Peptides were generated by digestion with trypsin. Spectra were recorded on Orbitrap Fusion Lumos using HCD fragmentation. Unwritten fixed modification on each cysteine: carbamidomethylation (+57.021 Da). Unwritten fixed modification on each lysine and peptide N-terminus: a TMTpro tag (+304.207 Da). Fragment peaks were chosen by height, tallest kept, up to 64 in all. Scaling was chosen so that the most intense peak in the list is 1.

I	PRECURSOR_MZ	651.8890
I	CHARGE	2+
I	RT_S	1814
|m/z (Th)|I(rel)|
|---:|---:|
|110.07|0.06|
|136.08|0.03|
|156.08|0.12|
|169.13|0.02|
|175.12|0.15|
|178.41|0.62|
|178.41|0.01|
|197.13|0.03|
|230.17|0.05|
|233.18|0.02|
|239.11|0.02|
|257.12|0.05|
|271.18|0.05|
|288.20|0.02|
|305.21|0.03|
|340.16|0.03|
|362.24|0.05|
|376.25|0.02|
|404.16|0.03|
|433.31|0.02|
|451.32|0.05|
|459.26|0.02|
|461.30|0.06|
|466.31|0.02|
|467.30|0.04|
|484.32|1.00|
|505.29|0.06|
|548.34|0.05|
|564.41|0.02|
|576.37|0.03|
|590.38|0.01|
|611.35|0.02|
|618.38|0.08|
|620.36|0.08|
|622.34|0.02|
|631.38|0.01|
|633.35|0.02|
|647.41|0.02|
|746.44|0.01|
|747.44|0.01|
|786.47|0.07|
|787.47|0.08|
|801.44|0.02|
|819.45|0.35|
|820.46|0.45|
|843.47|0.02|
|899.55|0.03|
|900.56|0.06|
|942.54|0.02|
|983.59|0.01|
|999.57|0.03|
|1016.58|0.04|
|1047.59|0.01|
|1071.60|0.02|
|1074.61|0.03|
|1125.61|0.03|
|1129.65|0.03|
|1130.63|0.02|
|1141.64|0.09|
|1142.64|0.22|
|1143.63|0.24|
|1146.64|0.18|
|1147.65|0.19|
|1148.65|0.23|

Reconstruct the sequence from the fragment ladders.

The neutral mass of the precursor (m/z 651.8890, 2+) is 1301.763 Da.

The y series goes from the C-terminus, and its starting value is water plus a proton (19.018):
y1 175.12: +156.10 = R
y2 288.20: +113.08 = L/I
y4 484.32: +196.12 = a gap that may be P + V (this step gives no order)
Last y ion to whole peptide (MH+): 818.45 = a gap, not read here

Reading the b ions from the N-terminus, with a proton (1.007) as the start:
b1 362.24: +361.23 = G with the terminal +304.21
b2 461.30: +99.06 = V
b3 548.34: +87.04 = S
b4 647.41: +99.07 = V
b6 819.45: +172.04 = a gap that may be D + G (this step gives no order)

Combined: GVSV[172.04][196.12]LR. These steps give only the mass of each gap. Leu and Ile weigh the same, so both are written L.

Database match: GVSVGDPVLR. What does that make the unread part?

172.04: GD, 172.048 by calculation
196.12: PV, 196.121 by calculation
Total: 1301.763 Da calculated, 1301.763 Da from the precursor.

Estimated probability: 99%
What each peak is: y4+ (484.32) | b6+ (819.45) | y1+ (175.12) | b2+ (461.30) | b3+ (548.34) | b1+ (362.24) | y2-NH3+ (271.18) | y4-NH3+ (467.30) | whole tag (305.21) | b4+ (647.41) | a2+ (433.31) | y4-H2O+ (466.31) | b6-H2O+ (801.44) | y2+ (288.20)